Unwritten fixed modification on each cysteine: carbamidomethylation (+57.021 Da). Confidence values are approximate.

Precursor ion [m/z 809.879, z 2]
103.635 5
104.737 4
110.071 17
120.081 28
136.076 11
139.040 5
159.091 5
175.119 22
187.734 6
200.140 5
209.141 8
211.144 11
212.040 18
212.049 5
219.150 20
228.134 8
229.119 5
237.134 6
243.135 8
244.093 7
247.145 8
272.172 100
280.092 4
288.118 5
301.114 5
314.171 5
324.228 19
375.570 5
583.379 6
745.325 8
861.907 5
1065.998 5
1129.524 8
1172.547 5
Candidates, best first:
- FVNEGLVDGWDDPR | 0.85
PTMs: none | Molecular formula: C72H103N19O24 | Bonds covered: 5 of 13 | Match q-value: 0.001 | Protein: Bifunctional glutamate/proline--tRNA ligase (EPRS1, P07814) | Measured neutral mass: 1617.743 Da
Fragment assignments:
103.635 5 none
104.737 4 none
110.071 17 none
120.081 28 immonium F
136.076 11 none
139.040 5 none
159.091 5 immonium W
175.119 22 y_1
187.734 6 none
200.140 5 none
209.141 8 none
211.144 11 none
212.040 18 none
212.049 5 none
219.150 20 a_2
228.134 8 none
229.119 5 none
237.134 6 none
243.135 8 none
244.093 7 int. NE
247.145 8 b_2
272.172 100 y_2
280.092 4 none
288.118 5 none
301.114 5 int. NEG
314.171 5 none
324.228 19 none
375.570 5 none
583.379 6 none
745.325 8 y_6
861.907 5 none
1065.998 5 none
1129.524 8 y_10
1172.547 5 none

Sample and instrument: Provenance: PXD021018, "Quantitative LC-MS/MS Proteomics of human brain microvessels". The sample is from Homo sapiens. Sample details: material: brain microvessels; extract: tryptic peptides (FASP). Protease: trypsin. The instrument was Q Exactive HF, and the fragmentation method was HCD.